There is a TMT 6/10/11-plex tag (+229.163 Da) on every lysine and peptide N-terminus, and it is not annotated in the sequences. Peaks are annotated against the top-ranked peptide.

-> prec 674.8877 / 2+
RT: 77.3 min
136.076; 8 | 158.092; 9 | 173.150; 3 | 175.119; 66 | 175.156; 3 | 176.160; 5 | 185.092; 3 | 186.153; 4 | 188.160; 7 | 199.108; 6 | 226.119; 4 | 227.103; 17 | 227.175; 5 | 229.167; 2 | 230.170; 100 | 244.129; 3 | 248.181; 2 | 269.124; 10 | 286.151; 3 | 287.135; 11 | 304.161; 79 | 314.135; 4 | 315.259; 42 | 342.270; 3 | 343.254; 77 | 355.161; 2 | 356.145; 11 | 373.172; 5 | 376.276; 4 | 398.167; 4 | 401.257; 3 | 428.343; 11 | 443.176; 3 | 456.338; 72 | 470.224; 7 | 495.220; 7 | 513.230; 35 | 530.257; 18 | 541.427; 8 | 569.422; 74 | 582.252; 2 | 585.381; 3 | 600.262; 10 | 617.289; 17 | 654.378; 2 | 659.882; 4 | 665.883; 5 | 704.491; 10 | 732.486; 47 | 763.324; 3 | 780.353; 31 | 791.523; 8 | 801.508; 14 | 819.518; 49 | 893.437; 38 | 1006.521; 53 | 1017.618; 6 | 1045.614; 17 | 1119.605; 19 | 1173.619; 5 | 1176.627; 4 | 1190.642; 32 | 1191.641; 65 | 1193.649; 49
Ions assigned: y1 +R (175.12), y2 +E (304.16), y4 +PE (530.26), y5 +S (617.29), y6 +Y (780.35), y7 +L (893.44), y8 +L (1006.52), b1 +L (343.25), b2 +L (456.34), b3 +L (569.42), b4 +Y (732.49), b5 +S (819.52), b7 +PE (1045.61), y1-NH3 (158.09), y2-H2O (286.15), y2-NH3 (287.14), y4-NH3 (513.23), y5-NH3 (600.26), y6-NH3 (763.32), b5-H2O (801.51), a1 (315.26), a2 (428.34), a3 (541.43), a4 (704.49), a5 (791.52), a7 (1017.62), p-H2O^2 (665.88), internal SP (185.09), internal PE-CO (199.11), internal PE (227.10), internal LL (227.18), internal SPE (314.14), internal PEE (356.15), internal SPEE (443.18), imm. Y (136.08), tag ion (230.17)
Candidate sequences: {"LLLYSPEER": "near certain"}
PTMs: only the fixed ones; Formula: C59[13C]4H102N13[15N]O18; Precursor mass error: +0.5 ppm; Matched intensity: 79%; Protein: Protein Obscurin (Obsc, A8DYP0); Residues: 3420-3428

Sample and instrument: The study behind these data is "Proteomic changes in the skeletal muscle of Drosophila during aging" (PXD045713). Sample organism: Drosophila melanogaster. Sample conditions: run type: fraction series; strain: w1118; material: thorax (skeletal muscle), male; mixed conditions: age 1 week and 8 weeks; fraction: 7. The protein sample was treated with trypsin for digestion. Setup: Orbitrap Fusion, HCD.